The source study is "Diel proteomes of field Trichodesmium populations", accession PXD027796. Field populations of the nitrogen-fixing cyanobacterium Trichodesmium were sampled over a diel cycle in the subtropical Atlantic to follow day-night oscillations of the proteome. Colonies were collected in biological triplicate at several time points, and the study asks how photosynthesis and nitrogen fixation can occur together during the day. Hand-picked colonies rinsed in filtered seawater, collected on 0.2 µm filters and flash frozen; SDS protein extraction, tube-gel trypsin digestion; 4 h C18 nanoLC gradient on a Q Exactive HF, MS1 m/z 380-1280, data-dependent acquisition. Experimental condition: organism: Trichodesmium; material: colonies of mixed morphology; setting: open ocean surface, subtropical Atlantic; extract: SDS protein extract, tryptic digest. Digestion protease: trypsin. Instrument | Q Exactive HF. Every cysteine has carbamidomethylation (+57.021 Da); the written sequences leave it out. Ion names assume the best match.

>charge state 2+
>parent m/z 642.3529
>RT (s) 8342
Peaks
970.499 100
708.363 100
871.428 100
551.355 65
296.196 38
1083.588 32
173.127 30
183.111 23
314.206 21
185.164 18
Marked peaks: 708.36 [y6], 871.43 [y7], 970.50 [y8], 1083.59 [y9], 314.21 [b3], 183.11 [b2-18], 296.20 [b3-18], 173.13 [a2]
Sequence: VTLVYYGIAER
ID confidence: 0.90
Molecular formula: C60H94N14O17
Theoretical neutral mass: 1282.6921 Da
Mass error: -0.7 ppm
Intensity explained: 84%
Bonds covered: 4 of 10
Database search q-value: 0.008
Precursor neutral mass: 1282.691 Da
Residues the ladder does not order: V1-T2, Y6-R11